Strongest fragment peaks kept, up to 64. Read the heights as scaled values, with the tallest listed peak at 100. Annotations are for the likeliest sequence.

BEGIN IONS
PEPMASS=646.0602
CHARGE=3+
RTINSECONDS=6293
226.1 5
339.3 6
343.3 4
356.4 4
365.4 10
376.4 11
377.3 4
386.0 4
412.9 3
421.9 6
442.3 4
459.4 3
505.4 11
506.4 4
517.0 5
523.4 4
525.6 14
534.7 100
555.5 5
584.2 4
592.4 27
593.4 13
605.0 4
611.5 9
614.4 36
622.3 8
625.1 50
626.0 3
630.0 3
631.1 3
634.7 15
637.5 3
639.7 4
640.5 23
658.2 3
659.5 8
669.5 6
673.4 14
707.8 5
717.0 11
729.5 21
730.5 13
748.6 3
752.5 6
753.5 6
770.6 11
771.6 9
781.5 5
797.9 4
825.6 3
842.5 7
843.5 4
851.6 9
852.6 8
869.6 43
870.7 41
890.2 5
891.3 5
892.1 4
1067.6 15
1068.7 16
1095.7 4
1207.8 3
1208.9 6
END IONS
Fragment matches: y1 (376.4); y2 (505.4); y3 (592.4); y4 (729.5); y4(2+) (365.4); y5 (842.5); y5(2+) (421.9); y7 (1067.6); y7(2+) (534.7); y9(2+) (634.7); b1 (343.3); b2 (442.3); b3 (555.5); b4 (669.5); b5 (770.6); b6 (869.6); b9 (1207.8); b10(2+) (673.4); y5-NH3 (825.6); b5-H2O (752.5); b6-H2O (851.6); p-H2O(3+) (640.5); y2+i (506.4); y3+i (593.4); y5+i (843.5)
Candidates, best first:
1. (tmt)-IVINTVPQLHSEK(tmt) (high, 99%)
Chemical formula: C82[13C]8H152N20[15N]2O24
Mass error: +1.5 ppm
Matched intensity: 53%
Protein match: Semaphorin-4D (SEMA4D, Q92854)
Organism: Homo sapiens
Residues whose order the peaks leave open: P7-Q8

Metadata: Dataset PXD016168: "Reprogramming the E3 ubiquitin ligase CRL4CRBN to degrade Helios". Origin (species): Homo sapiens. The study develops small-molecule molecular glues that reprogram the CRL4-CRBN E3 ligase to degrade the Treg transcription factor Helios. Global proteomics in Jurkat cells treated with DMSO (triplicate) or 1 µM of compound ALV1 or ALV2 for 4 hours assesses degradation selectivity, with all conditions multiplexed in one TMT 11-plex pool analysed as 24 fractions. The sample: run type: fraction series; strain: Jurkat; material: cells; health: T-cell acute lymphoblastic leukemia cell line; time: 4 hours; tmt channels: vehicle (DMSO) x3, ALV1 1 µM, ALV2 1 µM; fraction: 12. Peptides were produced with trypsin as the protease. Fragmentation by CID; spectra measured on Orbitrap Fusion Lumos. MS2 resolution: low (0.5 m/z tolerance).